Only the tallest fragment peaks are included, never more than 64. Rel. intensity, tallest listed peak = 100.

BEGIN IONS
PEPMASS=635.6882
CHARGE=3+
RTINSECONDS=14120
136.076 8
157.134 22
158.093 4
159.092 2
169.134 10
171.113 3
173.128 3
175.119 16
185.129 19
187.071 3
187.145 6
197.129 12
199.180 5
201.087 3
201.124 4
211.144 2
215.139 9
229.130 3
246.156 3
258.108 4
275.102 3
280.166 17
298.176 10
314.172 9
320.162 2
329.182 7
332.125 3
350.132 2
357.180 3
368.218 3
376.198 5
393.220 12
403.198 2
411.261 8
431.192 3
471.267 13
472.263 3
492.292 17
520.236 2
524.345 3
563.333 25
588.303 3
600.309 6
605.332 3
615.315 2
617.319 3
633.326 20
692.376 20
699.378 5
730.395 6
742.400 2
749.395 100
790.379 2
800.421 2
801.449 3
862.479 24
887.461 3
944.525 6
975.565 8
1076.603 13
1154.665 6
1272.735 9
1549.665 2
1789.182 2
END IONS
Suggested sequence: ALEYGVPVTLIGEAVFAR (almost certain, 99%)
Modifications: none
Molecular formula: C89H141N21O25
Calculated monoisotopic mass: 1904.0407 Da
Explained intensity: 79%
Bond coverage: 12 of 17
Source protein: 6-phosphogluconate dehydrogenase, decarboxylating (PGD, P52209)
Residues: 271-288
Observed mass: 1904.043 Da
Order not fixed by the main ion series: A1-L2, Y4-V6, P7-V8, V15-F16
Annotation:
136.076: Imm-Y
157.134: a2
158.093: y1-NH3
169.134: internal VP-CO
171.113: internal IG
173.128: internal VT-CO
175.119: y1
185.129: b2
187.071: internal GE
187.145: internal TL-CO
197.129: internal VP
201.087: internal EA
201.124: internal VT
215.139: internal TL
229.130: y2-NH3
246.156: y2
258.108: internal GEA
280.166: internal PVT-H2O
298.176: internal PVT
314.172: b3
320.162: internal YGV
357.180: internal GEAV
376.198: y3-NH3
411.261: internal PVTL
492.292: y4
524.345: internal PVTLI
563.333: y5
605.332: a6
615.315: b6-H2O
633.326: b6
692.376: y6
749.395: y7
862.479: y8
975.565: y9
1076.603: y10
1272.735: y12

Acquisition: Material from Homo sapiens was analysed. Sample details: material: colon mucosa biopsy (sigmoid); clinical group: ulcerative colitis (non-inflamed tissue); method: nanoLC C18, Q Exactive Plus, positive DDA, label-free. Peptide fragmentation: HCD.